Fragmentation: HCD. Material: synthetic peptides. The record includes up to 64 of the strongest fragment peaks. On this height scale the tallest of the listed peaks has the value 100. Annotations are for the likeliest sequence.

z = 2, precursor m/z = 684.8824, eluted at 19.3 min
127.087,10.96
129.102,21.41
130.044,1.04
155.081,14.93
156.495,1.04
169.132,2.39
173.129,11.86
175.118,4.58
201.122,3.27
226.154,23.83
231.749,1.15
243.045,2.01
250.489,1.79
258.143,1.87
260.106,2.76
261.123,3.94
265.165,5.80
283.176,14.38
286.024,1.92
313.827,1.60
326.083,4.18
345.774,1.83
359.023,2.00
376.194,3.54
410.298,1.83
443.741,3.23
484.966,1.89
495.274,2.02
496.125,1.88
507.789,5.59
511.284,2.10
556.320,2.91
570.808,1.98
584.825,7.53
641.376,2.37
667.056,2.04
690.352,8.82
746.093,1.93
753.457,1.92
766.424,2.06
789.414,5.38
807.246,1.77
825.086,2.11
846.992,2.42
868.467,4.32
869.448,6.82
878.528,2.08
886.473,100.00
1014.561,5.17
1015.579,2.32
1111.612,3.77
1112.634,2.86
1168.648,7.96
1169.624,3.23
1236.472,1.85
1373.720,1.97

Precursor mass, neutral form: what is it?
(m/z − 1.00728) × 2 = 1367.750 Da.

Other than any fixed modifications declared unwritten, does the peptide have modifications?
No modifications to list.

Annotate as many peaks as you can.
y1 +R 175.118
y3 +SN 376.194
y6 +SQV 690.352
y7 +V 789.414
y8 +P 886.473
y8 2+ 443.741
y9 +K 1014.561
y9 2+ 507.789
y10 +P 1111.612
y10 2+ 556.320
y11 +G 1168.648
y11 2+ 584.825
y12 2+ +L 641.376
b2 +SL 201.122
b3 +G 258.143
y8-H2O 868.467
y8-NH3 869.448
a2 173.129
internal-GP-CO 127.087
internal-GP 155.081
internal-PK 226.154
internal-GPK 283.176
internal-PVSQV 511.284

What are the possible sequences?
SLGPKPVSQVSNR
How sure: 99%

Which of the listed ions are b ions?
b2 and b3.

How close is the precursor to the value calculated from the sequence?
The calculated m/z equals 684.8833; accordingly, the error equals -1.4 ppm.

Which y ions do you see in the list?
y1, y3, y6, y7, y8, y9, y10, y11 and y12.